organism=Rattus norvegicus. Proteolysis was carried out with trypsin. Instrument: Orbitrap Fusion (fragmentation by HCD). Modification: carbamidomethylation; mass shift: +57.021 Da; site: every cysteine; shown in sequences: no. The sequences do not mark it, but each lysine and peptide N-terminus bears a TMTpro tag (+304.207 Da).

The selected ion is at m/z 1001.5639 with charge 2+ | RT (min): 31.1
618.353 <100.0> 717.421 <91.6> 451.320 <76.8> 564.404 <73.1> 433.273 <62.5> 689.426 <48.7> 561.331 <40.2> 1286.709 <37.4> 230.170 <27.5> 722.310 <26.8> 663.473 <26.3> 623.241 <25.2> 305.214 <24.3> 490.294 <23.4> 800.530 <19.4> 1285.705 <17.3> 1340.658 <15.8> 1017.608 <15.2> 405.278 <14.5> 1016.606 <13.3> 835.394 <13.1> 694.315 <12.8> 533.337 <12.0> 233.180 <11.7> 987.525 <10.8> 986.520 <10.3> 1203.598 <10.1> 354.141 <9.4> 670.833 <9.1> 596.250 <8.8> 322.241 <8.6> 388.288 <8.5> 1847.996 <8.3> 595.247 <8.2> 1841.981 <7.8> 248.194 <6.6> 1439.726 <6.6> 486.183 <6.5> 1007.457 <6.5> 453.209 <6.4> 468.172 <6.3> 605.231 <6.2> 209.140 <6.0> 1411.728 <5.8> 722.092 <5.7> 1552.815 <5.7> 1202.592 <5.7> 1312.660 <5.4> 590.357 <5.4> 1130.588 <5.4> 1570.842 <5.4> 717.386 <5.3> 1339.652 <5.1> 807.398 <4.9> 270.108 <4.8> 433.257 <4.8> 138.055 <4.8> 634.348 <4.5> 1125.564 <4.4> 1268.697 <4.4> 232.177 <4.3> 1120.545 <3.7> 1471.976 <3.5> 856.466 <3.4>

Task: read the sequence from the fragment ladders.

For the precursor at m/z 1001.5639 in charge state 2+, the neutral mass is 2001.113 Da.

y series | from C-terminus | start H2O + H+ (19.018):
y1 451.320: +432.302 = K(+304.21)
y2 564.404: +113.084 = L/I
y3 663.473: +99.069 = V
y4 800.530: +137.057 = H
y6 1016.606: +216.076 = a gap that fits D + T, or E + S (order open)
y? 1285.705: +269.099 = residues not identified by this step
Last y -> MH+ (whole peptide): 716.42 = residues not identified by this step

We read the b series from the N-terminus, starting from a proton (1.007):
b1 433.273: +432.266 = Q with the terminal +304.21
b2 490.294: +57.021 = G
b3 561.331: +71.037 = A
b4 618.353: +57.022 = G
b5 717.421: +99.068 = V
b? 986.520: +269.099 = residues not identified by this step
b? 1202.592: +216.072 = a gap that fits D + T, or E + S (order open)
b? 1339.652: +137.060 = H
Subtract the last b ion from the whole peptide (MH+, less water): 644.46 = residues not identified by this step

Reading, N- to C-terminus: QGAGV[gap 269.099][gap 216.072]HVLK (unresolved stretches are given as masses). Read L as L or I.

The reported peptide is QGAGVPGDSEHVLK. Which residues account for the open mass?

PGD accounts for the 269.099 gap (calc. 269.101).
SE accounts for the 216.072 gap (calc. 216.075).
Calculated mass 2001.114 Da; observed 2001.113 Da.

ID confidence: confident
Annotation:
y1	451.320
y2	564.404
y3	663.473
y4	800.530
y6	1016.606
y9	1285.705
b1	433.273
b2	490.294
b3	561.331
b4	618.353
b5	717.421
b8	986.520
b10	1202.592
b11	1339.652
y9-H2O²⁺	634.348
y13-NH3	1552.815
a1	405.278
a3	533.337
a4	590.357
a5	689.426
int(PGD)	270.108
int(SEH)	354.141
int(SEHV)	453.209
int(PGDSE)	486.183
int(PGDSEH)	623.241
whole tag	305.214
b8 iso1	987.525
y6 iso1	1017.608